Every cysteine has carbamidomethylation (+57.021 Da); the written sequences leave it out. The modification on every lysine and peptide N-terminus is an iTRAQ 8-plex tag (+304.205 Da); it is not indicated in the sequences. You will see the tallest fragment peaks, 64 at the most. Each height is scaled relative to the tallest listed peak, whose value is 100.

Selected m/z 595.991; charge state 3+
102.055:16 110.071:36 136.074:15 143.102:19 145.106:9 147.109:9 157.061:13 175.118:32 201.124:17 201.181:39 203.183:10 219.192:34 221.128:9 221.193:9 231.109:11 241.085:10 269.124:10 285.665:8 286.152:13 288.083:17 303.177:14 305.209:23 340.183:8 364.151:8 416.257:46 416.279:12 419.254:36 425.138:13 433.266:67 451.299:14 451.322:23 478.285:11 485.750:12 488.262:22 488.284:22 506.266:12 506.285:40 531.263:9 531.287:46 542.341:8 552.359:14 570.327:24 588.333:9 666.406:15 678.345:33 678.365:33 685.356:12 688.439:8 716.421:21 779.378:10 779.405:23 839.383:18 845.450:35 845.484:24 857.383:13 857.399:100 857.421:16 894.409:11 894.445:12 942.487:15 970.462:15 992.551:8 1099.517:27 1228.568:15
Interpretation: NSPLEFQNTK
Reliability: 99%
Alternative assignments: n/a
PTMs: only the fixed ones
Calculated monoisotopic mass: 1784.9882 Da
Share of listed intensity explained: 20%
Bonds covered: 8 of 9
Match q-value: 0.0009
Precursor neutral mass: 1784.951 Da
What each peak is:
m/z 102.055: Imm-E
m/z 305.209: whole tag
m/z 419.254: b1
m/z 451.322: y1
m/z 478.285: a2
m/z 488.284: b2-H2O
m/z 506.285: b2
m/z 552.359: y2
m/z 666.406: y3
m/z 716.421: b4
m/z 845.450: b5
m/z 992.551: b6

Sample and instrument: Taxonomy: Arachis hypogaea. Proteolysis: trypsin. Instrument = TripleTOF 5600.